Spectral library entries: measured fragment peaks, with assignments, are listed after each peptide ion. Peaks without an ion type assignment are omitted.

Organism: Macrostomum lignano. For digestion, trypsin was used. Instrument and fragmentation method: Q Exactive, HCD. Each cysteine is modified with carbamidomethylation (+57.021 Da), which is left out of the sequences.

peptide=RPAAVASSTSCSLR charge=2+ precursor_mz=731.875
1306.6404 ; intensité 29 = y13
1288.6318 ; intensité 8 = b13
1260.6409 ; intensité 7 = a13
1209.5881 ; intensité 6 = y12
1175.5432 ; intensité 4 = b12
1157.5352 ; intensité 4 = b12-H2O
1067.5121 ; intensité 6 = y10
968.4477 ; intensité 10 = y9
928.4840 ; intensité 5 = b10
897.4075 ; intensité 5 = y8
841.4525 ; intensité 4 = b9
723.3637 ; intensité 100 = prec-NH3++
722.8690 ; intensité 51 = prec-H2O++
495.3029 ; intensité 4 = b5
455.7402 ; intensité 5 = b10-H2O++
358.2087 ; intensité 5 = y3-NH3
288.2024 ; intensité 4 = y2
271.1763 ; intensité 4 = y2-NH3
240.1339 ; intensité 6 = internal PAA
237.1348 ; intensité 5 = b2-NH3
175.1189 ; intensité 46 = y1
158.0923 ; intensité 8 = y1-NH3
157.1083 ; intensité 48 = y1-H2O
133.0430 ; intensité 4 = imm(C(cam))
112.0871 ; intensité 16 = imm(R-NH3)
Confidence: 0.99